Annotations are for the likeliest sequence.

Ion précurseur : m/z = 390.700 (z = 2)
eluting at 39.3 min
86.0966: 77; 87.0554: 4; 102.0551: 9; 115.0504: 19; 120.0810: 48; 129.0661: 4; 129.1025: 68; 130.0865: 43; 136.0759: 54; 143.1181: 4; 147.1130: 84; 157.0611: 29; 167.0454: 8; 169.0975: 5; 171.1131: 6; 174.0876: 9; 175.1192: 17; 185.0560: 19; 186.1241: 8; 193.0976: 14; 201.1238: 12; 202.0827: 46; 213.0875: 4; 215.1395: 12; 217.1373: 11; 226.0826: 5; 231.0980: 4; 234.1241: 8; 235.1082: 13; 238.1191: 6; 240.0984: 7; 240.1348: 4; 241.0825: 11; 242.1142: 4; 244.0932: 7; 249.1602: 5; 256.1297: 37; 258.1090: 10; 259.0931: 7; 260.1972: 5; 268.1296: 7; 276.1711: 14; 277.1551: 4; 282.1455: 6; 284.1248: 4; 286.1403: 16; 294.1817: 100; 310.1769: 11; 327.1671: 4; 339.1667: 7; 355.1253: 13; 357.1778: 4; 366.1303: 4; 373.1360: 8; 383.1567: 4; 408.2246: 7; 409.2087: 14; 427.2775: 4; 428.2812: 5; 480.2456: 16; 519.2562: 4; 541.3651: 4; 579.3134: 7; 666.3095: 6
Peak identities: immonium N at 87.0554 | immonium F at 120.0810 | y1-H2O at 129.1025 | y1-NH3 at 130.0865 | y1 at 147.1130 | a2 at 174.0876 | b2-NH3 at 185.0560 | b2 at 202.0827 | y2-H2O at 276.1711 | y2-NH3 at 277.1551 | b3-NH3 at 284.1248 | internal-VAD at 286.1403 | y2 at 294.1817 | y3 at 409.2087 | y4 at 480.2456 | y5 at 579.3134
Suggested sequence: SNVADFK, probability 99%
Mods: none
Formula: C34H53N9O12
Explained intensity: 49%
Cleavages seen: 5 of 6
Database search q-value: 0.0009
Species: Fusobacterium nucleatum

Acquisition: Species of origin: Fusobacterium nucleatum subsp. nucleatum ATCC 23726. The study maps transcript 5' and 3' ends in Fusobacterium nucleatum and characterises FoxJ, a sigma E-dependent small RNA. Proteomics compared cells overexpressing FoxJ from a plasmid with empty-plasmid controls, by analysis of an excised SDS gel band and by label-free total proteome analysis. Conditions of this sample: strain: ATCC 23726; material: cells; genome: NZ_CP028109.1. Protease for the digest: trypsin. The instrument in this experiment was Orbitrap Fusion; ions were fragmented by HCD.